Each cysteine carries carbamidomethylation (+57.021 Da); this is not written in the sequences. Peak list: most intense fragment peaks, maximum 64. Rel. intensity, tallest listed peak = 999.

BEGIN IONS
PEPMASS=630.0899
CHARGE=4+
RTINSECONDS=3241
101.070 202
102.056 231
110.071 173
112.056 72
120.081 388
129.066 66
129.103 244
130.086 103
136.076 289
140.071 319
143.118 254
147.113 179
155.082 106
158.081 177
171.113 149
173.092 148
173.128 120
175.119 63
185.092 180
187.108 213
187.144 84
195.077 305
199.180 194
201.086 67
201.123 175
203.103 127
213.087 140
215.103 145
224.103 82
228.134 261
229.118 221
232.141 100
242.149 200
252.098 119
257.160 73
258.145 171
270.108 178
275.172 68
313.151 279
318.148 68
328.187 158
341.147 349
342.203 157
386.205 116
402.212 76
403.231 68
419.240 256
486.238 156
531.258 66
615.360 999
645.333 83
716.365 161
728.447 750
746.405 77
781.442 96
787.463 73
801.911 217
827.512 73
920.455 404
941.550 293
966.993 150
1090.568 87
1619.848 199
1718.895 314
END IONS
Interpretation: ETGAILDVVQTSHEHLGTLLQQK (prob. 0.90)
Error: +2.8 ppm; Explained intensity: 33%; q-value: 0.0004; Measured neutral mass: 2516.330 Da; Stretches of unproven order: E1-L6, D7-V8, T11-L16, G17-L20
Assignments: imm(Q) at 101.070, a1 at 102.056, imm(H) at 110.071, y1-H2O at 129.103, y1-NH3 at 130.086, y1 at 147.113, a2 at 203.103, b2-H2O at 213.087, internal GAI at 242.149, y2-H2O at 257.160, y2-NH3 at 258.145, b3-H2O at 270.108, y2 at 275.172, internal LDV at 328.187, b4-H2O at 341.147, internal ILD at 342.203, y3-NH3 at 386.205, y3 at 403.231, y13++ at 746.405, y7 at 787.463, y14-NH3++ at 801.911, y17++ at 966.993, y14 at 1619.848, y15 at 1718.895
Likely interfering peptide: LGM[Oxidation]NVIPVPFR [z=2] - b2 at 171.113, y1 at 175.119, b3 at 318.148, y3 at 419.240, b5 at 531.258, y5 at 615.360, y6 at 728.447, y7 at 827.512

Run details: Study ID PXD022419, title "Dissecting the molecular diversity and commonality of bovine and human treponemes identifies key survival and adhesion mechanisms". Sample details: organism: Treponema pedis; material: cell pellet. Enzyme: trypsin. The measurements were made on Q Exactive.